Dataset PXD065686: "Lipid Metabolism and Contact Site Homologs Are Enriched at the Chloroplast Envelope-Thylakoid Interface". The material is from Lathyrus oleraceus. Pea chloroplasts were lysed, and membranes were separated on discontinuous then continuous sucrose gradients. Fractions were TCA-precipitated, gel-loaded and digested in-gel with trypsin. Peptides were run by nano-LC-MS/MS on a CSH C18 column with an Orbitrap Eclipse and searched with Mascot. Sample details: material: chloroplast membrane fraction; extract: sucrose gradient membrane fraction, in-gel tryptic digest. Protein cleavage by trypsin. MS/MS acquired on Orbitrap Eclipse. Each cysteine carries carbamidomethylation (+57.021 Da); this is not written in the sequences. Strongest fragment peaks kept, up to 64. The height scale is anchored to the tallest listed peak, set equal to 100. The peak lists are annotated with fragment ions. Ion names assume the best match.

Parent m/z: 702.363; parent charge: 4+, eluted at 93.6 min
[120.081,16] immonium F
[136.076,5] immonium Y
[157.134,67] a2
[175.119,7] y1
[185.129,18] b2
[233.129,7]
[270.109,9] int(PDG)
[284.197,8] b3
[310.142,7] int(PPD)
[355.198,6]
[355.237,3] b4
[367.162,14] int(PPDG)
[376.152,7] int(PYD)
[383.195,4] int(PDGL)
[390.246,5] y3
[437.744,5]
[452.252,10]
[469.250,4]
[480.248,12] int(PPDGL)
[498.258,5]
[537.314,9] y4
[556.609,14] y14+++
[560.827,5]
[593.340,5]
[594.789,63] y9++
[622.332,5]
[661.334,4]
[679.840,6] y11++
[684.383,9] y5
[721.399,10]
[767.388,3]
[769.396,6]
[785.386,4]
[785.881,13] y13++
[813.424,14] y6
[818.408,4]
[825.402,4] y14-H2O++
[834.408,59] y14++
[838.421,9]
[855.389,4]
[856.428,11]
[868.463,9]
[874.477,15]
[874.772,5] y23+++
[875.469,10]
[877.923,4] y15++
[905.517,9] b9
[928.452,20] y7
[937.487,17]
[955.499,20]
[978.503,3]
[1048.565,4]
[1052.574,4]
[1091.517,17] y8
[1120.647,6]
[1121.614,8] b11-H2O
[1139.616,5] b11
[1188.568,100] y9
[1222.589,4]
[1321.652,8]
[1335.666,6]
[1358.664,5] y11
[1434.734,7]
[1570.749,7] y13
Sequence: AIVALTHAQFSPPDGLPYDEFFSKR
Estimated probability: 99%
Elemental formula: C131H192N32O37 | Intensity explained: 72% | Cleavages seen: 16 of 24